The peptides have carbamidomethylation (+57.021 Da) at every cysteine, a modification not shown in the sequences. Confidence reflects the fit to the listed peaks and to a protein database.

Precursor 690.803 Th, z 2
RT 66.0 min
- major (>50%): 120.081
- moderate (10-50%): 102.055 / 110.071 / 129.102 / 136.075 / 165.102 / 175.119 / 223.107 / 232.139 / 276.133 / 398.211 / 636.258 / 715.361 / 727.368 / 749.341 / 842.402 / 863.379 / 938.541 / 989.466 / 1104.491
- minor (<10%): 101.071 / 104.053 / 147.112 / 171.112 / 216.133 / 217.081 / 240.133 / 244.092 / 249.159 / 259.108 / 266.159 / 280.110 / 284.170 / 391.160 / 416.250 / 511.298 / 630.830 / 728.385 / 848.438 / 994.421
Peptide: LGTDMNLSDSDGR (prob. 90%)
Mods: none
Theoretical neutral mass: 1379.5987 Da
Matched intensity: 15%
Backbone bonds with an ion: 7 of 12
Species: Mytilus edulis
Residues the ladder does not order: L1-G2, T3-D4, S8-D11
Fragment matches: [(104.053, "immonium M"), (171.112, "b2"), (175.119, "y1"), (232.139, "y2"), (636.258, "y6"), (749.341, "y7"), (863.379, "y8"), (994.421, "y9")]

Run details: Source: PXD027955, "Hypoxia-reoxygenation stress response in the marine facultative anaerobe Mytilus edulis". Biological source: Mytilus edulis. Conditions of this sample: material: digestive gland mitochondria; extract: phosphoprotein enrichment; treatment: hypoxia-reoxygenation (10 min anoxia, 15 min reoxygenation). Proteins were cut into peptides with trypsin. Instrument | Q Exactive.